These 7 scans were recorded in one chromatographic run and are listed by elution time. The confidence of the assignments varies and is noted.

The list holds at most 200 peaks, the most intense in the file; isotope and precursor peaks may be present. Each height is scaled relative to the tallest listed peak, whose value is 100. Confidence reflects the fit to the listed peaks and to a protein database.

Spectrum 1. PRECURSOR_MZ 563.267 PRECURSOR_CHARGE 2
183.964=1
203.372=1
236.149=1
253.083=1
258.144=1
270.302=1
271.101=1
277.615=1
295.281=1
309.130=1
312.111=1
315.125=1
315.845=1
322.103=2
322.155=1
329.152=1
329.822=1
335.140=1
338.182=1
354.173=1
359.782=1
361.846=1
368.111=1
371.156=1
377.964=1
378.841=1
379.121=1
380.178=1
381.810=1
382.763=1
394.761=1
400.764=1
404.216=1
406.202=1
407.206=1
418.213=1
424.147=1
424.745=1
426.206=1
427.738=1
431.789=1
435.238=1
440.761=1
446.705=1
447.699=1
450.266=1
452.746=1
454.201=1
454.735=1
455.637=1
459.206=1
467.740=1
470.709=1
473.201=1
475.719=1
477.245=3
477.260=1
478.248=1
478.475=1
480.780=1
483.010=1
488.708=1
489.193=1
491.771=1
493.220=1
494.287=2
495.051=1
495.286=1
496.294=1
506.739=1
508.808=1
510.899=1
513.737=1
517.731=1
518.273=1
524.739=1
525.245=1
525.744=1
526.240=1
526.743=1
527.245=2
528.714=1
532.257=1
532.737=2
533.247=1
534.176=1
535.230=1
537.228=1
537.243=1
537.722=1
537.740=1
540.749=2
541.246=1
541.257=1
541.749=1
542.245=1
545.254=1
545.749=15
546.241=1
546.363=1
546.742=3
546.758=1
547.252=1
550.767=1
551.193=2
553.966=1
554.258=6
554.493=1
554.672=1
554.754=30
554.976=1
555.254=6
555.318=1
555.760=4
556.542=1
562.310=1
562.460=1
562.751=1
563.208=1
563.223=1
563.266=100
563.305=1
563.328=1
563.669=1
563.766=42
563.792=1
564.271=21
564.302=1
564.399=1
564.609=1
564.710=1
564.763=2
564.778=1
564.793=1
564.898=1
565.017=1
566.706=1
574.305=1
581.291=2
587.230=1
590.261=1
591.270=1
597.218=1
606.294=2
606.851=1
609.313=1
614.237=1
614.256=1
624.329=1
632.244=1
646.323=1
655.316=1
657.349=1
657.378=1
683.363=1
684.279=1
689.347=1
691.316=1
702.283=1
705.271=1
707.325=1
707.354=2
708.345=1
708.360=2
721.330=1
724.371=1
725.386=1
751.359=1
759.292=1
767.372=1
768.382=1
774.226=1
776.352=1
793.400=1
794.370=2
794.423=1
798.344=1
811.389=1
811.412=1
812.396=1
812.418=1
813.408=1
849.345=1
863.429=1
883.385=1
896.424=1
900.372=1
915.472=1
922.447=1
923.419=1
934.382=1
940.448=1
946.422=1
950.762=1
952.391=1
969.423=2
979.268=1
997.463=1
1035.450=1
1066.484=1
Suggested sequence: (cam)-QESTEYRR - 45%
Precursor neutral mass: 1124.519 Da
Assignments:
| m/z | ion |
|---|---|
| 563.266 | parent++ |
| 554.754 | parent-NH3++ |
| 554.258 | parent-H2O++ |
| 555.254 | parent-NH3++ 13C |
| 555.760 | parent-NH3++ 13C2 |
| 606.294 | y4-NH3 |
| 794.370 | y6-NH3 |
| 707.354 | y5-NH3 |
| 494.287 | y3 |
| 315.125 | b2 |
| 354.173 | y5-NH3++ |
| 406.202 | y6++ |
| 923.419 | y7-NH3 |
| 477.260 | y3-NH3 |
| 940.448 | y7 |
| 724.371 | y5 |
| 922.447 | y7-H2O |
| 811.412 | y6 |
| 793.400 | y6-H2O |
| 934.382 | b7-NH3 |
| 632.244 | b5 |
| 495.286 | y3 13C |
| 614.237 | b5-H2O |

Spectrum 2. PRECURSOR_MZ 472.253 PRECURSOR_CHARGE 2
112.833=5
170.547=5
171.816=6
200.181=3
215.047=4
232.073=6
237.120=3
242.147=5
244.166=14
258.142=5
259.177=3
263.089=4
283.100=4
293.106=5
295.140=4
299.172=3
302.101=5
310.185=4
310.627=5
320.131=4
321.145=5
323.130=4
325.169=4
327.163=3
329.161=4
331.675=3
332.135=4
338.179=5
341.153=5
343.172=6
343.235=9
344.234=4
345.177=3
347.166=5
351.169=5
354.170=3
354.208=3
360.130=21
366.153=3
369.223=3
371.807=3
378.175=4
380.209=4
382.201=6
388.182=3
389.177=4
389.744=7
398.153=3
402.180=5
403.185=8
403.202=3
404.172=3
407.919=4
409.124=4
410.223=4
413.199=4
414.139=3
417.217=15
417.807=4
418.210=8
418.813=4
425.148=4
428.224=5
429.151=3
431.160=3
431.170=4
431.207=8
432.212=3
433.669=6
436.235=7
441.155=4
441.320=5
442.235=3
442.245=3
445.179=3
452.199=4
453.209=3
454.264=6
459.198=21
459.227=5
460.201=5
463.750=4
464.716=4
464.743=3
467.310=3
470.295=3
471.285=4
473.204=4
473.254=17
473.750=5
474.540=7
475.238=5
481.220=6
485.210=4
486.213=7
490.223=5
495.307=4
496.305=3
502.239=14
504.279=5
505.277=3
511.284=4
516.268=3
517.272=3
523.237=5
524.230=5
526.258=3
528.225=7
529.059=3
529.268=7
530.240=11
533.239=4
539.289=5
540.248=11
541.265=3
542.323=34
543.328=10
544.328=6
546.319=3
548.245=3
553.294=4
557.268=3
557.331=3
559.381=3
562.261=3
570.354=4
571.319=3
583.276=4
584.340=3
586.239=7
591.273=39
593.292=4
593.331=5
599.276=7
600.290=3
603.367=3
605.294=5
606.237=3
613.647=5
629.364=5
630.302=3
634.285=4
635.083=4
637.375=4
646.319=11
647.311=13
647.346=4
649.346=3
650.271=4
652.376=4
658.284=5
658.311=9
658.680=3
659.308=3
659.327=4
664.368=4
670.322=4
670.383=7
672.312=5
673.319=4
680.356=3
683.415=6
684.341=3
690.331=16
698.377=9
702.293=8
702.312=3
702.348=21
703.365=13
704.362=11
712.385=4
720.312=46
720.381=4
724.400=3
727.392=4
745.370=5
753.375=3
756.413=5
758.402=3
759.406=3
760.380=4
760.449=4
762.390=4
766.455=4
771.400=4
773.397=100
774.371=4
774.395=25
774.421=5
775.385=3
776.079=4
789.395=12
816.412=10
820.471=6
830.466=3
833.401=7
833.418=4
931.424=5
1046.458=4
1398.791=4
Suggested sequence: AVAC(cam)AQVPK - 95%
Matched intensity: 24%; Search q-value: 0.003; Species: Homo sapiens; Precursor neutral mass: 942.491 Da; Specificity: one end was not made by the enzyme
Assignments:
| m/z | ion |
|---|---|
| 773.397 | y7 |
| 542.323 | y5 |
| 774.395 | y7 13C |
| 459.198 | internal-C(cam)AQV |
| 360.130 | internal-C(cam)AQ |
| 702.348 | y6 |
| 244.166 | y2 |
| 543.328 | y5 13C |
| 343.235 | y3 |
| 454.264 | y4-NH3 |
| 544.328 | y5 13C2 |
| 343.172 | y6-NH3++ |
| 242.147 | b3 |
| 428.224 | y8-NH3++ |
| 402.180 | b4 |
| 460.201 | internal-C(cam)AQV 13C |
| 463.750 | parent-NH3++ |
| 431.170 | internal-AC(cam)AQ |
| 299.172 | internal-AQV |

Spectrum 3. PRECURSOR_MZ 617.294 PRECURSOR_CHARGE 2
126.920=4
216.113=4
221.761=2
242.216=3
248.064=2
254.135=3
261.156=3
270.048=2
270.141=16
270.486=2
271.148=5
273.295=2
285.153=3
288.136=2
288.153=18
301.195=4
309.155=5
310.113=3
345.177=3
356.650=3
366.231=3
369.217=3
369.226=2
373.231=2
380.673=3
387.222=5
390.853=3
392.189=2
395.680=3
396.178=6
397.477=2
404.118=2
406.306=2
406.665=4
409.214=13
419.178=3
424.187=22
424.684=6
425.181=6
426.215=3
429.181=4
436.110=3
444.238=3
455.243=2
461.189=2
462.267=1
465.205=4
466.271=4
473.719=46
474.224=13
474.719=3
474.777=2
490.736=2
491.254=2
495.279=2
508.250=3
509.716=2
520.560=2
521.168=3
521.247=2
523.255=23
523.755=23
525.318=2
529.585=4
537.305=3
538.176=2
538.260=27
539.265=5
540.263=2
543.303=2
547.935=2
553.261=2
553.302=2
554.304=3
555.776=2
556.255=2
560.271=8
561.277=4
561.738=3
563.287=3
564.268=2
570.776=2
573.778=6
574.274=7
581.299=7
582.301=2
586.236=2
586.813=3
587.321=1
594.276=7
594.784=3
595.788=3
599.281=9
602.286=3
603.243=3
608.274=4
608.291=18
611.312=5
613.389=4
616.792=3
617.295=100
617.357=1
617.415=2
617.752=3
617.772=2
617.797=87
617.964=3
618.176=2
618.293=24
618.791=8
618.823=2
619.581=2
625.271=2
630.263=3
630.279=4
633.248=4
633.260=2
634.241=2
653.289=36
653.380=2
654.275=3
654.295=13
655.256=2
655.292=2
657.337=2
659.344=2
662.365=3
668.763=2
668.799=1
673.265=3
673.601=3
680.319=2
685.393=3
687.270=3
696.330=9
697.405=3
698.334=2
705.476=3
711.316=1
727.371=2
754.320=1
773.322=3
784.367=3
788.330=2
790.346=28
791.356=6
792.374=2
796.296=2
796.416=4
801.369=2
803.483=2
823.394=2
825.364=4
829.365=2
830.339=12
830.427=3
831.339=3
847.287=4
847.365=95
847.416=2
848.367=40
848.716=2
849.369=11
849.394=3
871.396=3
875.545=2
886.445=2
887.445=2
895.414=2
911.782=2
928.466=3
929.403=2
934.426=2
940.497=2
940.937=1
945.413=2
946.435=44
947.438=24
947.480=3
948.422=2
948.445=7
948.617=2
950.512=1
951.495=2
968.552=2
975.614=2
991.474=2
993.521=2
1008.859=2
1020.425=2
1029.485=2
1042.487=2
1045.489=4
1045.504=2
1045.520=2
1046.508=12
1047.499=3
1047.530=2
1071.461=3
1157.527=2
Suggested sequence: no reliable match
Precursor neutral mass: 1232.573 Da

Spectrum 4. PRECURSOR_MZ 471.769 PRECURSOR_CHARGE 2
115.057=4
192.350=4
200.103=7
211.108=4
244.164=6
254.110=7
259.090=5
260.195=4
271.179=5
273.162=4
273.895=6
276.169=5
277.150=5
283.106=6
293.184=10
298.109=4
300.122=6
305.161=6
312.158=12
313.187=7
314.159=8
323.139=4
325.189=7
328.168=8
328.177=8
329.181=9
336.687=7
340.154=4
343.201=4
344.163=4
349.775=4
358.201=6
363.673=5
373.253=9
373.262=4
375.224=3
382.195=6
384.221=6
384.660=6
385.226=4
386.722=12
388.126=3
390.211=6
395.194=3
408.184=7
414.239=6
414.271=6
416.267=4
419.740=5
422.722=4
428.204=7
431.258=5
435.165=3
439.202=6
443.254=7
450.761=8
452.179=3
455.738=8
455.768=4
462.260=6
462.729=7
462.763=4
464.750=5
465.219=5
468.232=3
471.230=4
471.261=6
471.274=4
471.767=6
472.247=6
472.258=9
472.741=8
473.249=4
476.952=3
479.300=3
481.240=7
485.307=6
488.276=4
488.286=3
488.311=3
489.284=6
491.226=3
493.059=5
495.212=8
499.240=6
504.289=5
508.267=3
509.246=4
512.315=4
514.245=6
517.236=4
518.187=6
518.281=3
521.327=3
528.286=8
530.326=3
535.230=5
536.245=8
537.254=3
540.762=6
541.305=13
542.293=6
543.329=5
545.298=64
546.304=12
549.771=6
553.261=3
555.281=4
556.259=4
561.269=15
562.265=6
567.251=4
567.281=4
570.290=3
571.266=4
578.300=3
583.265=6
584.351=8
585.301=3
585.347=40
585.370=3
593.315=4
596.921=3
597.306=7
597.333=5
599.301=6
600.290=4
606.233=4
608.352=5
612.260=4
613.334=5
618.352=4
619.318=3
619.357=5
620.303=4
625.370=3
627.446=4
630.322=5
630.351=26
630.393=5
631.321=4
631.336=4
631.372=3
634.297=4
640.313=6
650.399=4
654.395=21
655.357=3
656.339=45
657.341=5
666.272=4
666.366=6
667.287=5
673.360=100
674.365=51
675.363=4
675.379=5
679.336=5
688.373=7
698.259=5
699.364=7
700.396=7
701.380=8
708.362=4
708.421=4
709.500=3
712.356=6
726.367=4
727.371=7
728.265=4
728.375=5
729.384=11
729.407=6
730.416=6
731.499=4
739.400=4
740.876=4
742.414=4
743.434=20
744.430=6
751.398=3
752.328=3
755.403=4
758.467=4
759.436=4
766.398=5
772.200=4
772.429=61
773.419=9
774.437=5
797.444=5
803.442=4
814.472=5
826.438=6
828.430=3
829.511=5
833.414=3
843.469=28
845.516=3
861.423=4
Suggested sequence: (cam)-AAIAQLNGK - 35%; or VAVQGDVVR - 30%
The fragments do not clearly separate these candidates.
Precursor neutral mass: 941.523 Da
Assignments under the best match:
| m/z | ion |
|---|---|
| 630.351 | y6 |
| 743.434 | y7 |
| 200.103 | b2 |
| 313.187 | b3 |
| 471.767 | parent++ |
| 542.293 | y5-NH3 |
| 384.221 | b4 |
| 431.258 | y4 |
| 797.444 | y8-NH3 |
| 814.472 | y8 |
| 739.400 | b7 |

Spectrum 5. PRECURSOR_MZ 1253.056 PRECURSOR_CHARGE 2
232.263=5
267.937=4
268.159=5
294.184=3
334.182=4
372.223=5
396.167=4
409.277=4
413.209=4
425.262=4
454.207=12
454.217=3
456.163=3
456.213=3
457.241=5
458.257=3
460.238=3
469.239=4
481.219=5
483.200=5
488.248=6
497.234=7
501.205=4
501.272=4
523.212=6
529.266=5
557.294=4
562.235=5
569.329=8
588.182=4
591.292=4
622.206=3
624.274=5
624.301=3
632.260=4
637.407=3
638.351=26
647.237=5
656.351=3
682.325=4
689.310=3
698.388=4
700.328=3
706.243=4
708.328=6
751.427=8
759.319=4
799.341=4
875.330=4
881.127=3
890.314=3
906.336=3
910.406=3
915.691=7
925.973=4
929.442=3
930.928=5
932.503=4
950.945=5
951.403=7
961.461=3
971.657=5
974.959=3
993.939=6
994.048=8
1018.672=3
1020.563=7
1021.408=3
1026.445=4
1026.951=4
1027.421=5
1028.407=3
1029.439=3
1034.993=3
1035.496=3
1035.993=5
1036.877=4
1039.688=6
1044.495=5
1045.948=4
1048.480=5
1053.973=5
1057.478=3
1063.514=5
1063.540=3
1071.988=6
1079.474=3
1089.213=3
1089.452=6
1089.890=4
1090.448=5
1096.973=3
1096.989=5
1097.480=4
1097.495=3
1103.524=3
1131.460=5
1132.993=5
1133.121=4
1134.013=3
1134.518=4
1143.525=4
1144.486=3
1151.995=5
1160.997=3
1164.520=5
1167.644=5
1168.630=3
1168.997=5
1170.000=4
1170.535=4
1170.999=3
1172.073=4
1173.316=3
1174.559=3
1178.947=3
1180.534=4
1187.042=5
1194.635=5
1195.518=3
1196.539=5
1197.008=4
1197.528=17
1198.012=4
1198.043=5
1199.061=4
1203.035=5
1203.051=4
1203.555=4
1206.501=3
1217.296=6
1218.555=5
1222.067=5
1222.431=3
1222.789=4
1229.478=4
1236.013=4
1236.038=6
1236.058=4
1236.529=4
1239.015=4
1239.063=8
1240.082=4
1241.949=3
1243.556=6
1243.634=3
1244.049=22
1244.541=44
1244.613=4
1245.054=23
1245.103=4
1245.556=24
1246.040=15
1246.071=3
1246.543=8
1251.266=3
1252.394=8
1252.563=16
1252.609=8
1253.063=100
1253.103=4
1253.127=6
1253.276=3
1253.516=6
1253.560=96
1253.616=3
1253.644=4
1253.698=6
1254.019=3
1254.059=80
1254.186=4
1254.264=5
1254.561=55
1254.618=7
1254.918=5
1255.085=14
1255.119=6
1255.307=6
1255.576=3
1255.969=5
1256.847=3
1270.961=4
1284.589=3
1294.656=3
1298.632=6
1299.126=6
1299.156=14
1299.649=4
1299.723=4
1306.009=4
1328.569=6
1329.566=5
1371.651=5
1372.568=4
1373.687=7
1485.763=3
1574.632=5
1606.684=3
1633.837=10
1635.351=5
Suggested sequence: NVLELSIYDEDSVTEDDIC(cam)FK with an M+1 precursor - 55%
Precursor neutral mass: 2504.097 Da (M+1 peak)
Assignments:
| m/z | ion |
|---|---|
| 1244.541 | parent-NH3++ 13C |
| 638.351 | b6-H2O |
| 1244.049 | parent-NH3++ |
| 454.207 | y3 |
| 569.329 | b5 |
| 751.427 | b7-H2O |
| 1328.569 | y11 |
| 1243.556 | parent-H2O++ |
| 1329.566 | y11 13C |
| 1187.042 | y20-NH3++ |
| 682.325 | y5 |
| 932.503 | b8 |
| 656.351 | b6 |
| 1195.518 | y10-H2O |
| 294.184 | y2 |

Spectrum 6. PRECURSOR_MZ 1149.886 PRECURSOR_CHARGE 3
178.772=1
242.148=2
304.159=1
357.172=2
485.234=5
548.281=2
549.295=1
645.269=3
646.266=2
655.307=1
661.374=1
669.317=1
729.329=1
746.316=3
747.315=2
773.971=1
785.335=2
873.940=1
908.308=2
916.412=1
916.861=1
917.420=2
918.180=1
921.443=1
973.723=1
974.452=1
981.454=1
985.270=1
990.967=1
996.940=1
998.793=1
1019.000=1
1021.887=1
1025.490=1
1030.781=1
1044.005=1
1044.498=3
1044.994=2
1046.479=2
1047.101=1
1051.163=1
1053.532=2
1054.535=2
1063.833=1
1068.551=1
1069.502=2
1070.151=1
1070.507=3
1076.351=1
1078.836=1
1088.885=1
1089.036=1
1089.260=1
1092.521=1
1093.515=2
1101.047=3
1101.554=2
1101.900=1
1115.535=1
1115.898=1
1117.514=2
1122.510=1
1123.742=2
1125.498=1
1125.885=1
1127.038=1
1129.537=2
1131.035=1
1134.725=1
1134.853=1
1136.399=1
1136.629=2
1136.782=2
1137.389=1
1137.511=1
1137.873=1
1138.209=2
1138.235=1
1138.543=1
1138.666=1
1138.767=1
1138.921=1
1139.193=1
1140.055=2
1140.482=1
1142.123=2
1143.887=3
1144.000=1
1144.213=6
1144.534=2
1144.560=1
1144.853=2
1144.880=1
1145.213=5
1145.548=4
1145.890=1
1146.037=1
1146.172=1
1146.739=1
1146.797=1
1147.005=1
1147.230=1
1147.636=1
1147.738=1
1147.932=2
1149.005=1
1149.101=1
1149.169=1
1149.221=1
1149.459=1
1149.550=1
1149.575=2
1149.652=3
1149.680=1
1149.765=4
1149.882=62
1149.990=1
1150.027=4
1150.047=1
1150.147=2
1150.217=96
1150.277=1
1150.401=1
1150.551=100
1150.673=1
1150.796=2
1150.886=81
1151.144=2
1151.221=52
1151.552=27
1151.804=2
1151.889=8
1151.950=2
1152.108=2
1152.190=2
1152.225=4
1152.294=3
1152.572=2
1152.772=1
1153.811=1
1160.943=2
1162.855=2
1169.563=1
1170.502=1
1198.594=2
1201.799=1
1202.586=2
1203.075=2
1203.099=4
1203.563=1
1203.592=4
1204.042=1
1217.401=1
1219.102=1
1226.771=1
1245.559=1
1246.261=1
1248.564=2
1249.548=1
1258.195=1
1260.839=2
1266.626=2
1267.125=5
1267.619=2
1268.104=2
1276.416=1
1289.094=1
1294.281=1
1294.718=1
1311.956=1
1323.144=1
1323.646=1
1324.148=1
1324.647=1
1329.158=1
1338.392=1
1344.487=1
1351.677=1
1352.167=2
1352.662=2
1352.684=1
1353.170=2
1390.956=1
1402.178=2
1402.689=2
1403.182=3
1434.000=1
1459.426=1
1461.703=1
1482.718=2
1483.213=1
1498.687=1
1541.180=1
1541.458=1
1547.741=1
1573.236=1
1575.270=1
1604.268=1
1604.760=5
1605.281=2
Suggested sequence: (cam)-LADQC(cam)TGLQGFLVFHSFGGGTGSGFTSLLMER - 40%
Precursor neutral mass: 3446.636 Da
Assignments:
| m/z | ion |
|---|---|
| 1149.882 | parent+++ |
| 1144.213 | parent-H2O+++ 13C |
| 485.234 | b4 |
| 1267.125 | y24++ 13C |
| 1044.498 | b9 |
| 1143.887 | parent-H2O+++ |
| 1403.182 | y27++ 13C2 |
| 746.316 | b6 |
| 645.269 | b5 |
| 1202.586 | y23++ |
| 1353.170 | y26++ 13C3 |
| 357.172 | b3 |
| 1266.626 | y24++ |
| 548.281 | y4 |
| 1069.502 | y30+++ |
| 242.148 | b2 |
| 1352.662 | y26++ 13C2 |
| 1053.532 | y9 |
| 1248.564 | b11 |
| 1402.689 | y27++ 13C |
| 1402.178 | y27++ |
| 1267.619 | y24++ 13C2 |
| 785.335 | b7-H2O |
| 1054.535 | y9 13C |
| 747.315 | b6 13C |
| 1117.514 | b21-NH3++ |
| 1352.167 | y26++ 13C |
| 981.454 | b17-NH3++ |
| 916.412 | b8 |
| 1323.144 | y25++ |
| 1044.005 | y20++ |
| 661.374 | y5 |
| 1323.646 | y25++ 13C |
| 1351.677 | y26++ |
| 1324.647 | y25++ 13C3 |
| 669.317 | y13-H2O++ |
| 1498.687 | b29-NH3++ |
| 304.159 | y2 |
| 1324.148 | y25++ 13C2 |

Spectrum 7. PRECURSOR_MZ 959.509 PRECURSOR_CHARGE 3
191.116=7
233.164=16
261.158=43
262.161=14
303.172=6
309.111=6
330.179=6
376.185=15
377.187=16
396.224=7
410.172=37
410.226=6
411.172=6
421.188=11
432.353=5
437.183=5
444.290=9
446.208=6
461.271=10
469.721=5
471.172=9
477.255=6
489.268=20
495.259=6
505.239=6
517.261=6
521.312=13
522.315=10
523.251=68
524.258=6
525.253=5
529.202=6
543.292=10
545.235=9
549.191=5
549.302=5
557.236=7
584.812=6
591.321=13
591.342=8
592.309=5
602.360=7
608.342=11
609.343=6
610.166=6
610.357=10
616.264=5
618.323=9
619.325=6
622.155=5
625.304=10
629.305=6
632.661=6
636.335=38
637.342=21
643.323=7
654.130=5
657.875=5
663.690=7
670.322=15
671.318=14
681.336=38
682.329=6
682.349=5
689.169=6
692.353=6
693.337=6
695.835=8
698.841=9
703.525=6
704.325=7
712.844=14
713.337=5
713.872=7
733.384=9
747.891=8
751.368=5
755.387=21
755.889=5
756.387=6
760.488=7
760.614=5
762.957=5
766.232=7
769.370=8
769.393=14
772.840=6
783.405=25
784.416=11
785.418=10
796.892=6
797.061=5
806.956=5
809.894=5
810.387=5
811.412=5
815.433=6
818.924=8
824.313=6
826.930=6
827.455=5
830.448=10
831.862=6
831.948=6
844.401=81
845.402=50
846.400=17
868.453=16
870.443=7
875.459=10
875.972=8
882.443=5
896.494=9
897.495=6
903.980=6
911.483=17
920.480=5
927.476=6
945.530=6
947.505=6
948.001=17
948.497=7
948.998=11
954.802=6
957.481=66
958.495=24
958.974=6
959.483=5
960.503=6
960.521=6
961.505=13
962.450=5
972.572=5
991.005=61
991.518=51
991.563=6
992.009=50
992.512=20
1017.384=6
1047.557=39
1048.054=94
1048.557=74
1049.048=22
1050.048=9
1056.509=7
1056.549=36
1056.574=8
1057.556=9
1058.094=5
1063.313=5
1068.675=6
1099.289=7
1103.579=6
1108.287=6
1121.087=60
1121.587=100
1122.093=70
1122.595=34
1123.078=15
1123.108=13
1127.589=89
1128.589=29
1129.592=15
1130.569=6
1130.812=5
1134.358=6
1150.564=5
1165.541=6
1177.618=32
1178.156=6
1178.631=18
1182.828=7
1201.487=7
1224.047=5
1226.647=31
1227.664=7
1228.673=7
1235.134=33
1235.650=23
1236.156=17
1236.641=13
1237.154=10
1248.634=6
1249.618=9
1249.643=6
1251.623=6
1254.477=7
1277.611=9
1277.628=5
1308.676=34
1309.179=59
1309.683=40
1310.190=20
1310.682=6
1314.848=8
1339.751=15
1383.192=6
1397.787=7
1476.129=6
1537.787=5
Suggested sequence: no peptide assigned
Precursor neutral mass: 2875.505 Da

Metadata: Derived from Homo sapiens. FreeStyle 293-F lysates; anti-FLAG (or streptavidin) enrichment on AssayMap Bravo; reduction, alkylation, trypsin/Lys-C digest; nanoElute C18 80 min gradient on timsTOF Pro, DDA-PASEF and DIA-PASEF; Mascot search and Skyline quantification. Experimental condition: strain: FreeStyle 293-F; material: cells; treatment: vehicle (DMSO); time: 10 min. The enzyme used for digestion was trypsin.